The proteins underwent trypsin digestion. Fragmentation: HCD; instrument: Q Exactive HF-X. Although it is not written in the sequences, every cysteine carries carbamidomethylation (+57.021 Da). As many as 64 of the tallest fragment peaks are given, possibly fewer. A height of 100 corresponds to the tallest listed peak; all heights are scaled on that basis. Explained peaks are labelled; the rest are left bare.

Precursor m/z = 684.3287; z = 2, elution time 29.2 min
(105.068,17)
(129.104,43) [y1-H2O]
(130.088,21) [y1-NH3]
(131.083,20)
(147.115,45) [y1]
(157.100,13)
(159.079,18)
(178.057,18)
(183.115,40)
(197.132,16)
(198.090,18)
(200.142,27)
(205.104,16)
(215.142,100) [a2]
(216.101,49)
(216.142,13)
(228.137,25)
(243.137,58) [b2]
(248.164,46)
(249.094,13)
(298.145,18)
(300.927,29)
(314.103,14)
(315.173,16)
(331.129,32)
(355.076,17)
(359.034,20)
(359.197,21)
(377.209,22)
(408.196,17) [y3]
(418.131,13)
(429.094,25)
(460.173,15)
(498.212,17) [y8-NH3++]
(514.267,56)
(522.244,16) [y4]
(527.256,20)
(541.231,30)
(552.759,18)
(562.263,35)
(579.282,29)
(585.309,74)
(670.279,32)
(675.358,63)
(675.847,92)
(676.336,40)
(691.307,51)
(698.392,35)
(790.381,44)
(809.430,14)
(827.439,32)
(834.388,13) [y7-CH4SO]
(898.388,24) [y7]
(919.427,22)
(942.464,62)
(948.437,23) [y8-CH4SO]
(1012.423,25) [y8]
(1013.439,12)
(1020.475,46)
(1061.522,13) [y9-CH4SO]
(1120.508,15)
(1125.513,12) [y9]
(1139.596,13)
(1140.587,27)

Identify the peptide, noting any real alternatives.
1. EILNTM[Oxidation]QNNM[Oxidation]K (99%)

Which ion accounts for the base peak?
Peak at m/z 215.142, assigned a2: the first 2 residues (EI), charge 1+, minus CO.

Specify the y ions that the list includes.
y1, y3, y4, y7, y8 and y9.

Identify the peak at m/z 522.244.
The peak at m/z 522.244 comes from y4, that is, the last 4 residues (NNMK), charge 1+.

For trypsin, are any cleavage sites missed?
No missed cleavages.